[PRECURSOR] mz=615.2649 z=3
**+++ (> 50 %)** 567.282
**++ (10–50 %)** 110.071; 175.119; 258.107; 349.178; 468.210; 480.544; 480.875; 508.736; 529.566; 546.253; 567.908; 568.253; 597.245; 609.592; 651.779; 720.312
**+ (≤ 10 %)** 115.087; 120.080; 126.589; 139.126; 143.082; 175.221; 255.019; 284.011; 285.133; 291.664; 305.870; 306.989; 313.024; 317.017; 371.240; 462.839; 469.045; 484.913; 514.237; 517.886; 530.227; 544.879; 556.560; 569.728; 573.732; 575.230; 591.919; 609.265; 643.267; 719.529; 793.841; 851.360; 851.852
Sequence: AADFHGNDFGN(+0.98)DRNHR (prob. 98%)
Modified residues: deamidation on N11
Calculated mass: 1842.7782 Da
Mass error: -2.9 ppm
Explained intensity: 48%
Protein: Protein SSX4 (SSX4, O60224)
Taxon: Homo sapiens
Measured neutral mass: 1842.773 Da
Residues whose order the peaks leave open: G6-D8, F9-N11, R13-H15
Marked peaks:
- y1, 175.119
- y4^2+, 291.664
- y5^2+, 349.178
- y8^2+, 508.736
- y11^2+, 651.779
- y12^2+, 720.312
- y13^2+, 793.841
- y13^3+, 529.566
- y14^2+, 851.360
- y14^3+, 567.908
- b2, 143.082
- b3, 258.107
- y11-NH3^2+, 643.267
- a2, 115.087
- p-H2O^3+, 609.265
- p-NH3^3+, 609.592
- internal FH, 285.133
- immonium H, 110.071
- immonium F, 120.080

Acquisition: Organism: Homo sapiens. Proteolysis: trypsin. Method used for fragmentation: HCD.